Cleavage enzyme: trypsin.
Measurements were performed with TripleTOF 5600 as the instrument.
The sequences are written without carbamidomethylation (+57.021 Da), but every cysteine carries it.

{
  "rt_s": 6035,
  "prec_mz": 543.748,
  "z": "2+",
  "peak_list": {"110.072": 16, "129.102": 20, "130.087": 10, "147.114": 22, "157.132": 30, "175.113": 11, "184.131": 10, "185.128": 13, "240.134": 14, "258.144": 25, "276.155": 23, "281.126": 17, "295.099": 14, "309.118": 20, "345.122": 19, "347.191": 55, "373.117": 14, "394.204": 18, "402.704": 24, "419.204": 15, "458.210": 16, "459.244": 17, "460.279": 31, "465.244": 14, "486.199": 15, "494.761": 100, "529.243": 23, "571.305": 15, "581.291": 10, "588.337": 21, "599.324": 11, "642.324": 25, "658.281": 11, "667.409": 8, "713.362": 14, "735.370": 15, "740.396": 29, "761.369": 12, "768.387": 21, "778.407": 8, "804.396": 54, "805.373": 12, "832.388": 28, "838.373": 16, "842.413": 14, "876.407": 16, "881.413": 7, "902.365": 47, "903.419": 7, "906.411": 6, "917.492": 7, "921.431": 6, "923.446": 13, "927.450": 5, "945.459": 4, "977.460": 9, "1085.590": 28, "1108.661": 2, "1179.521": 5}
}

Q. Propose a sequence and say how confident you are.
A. {"ALS(+79.97)M(+15.99)QLAEK": "99%"}

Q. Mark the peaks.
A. y1 (147.11) | y2 (276.16) | y3 (347.19) | y4 (460.28) | y5 (588.34) | y6 (735.37) | y7 (902.37) | b2 (185.13) | y1-18 (129.10) | y1-17 (130.09) | y2-18 (258.14) | y5-17 (571.31) | y7-98 (804.40) | y7-64 (838.37) | y7-98^2+ (402.70) | y8-98^2+ (459.24) | b5-98 (529.24) | b6-98 (642.32) | b7-98 (713.36) | b8-98 (842.41) | a2 (157.13) | precursor-98^2+ (494.76)

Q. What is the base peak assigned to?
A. What appears at m/z 494.761 is precursor-98^2+, namely the whole peptide after loss of phosphoric acid.

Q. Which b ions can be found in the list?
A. b2.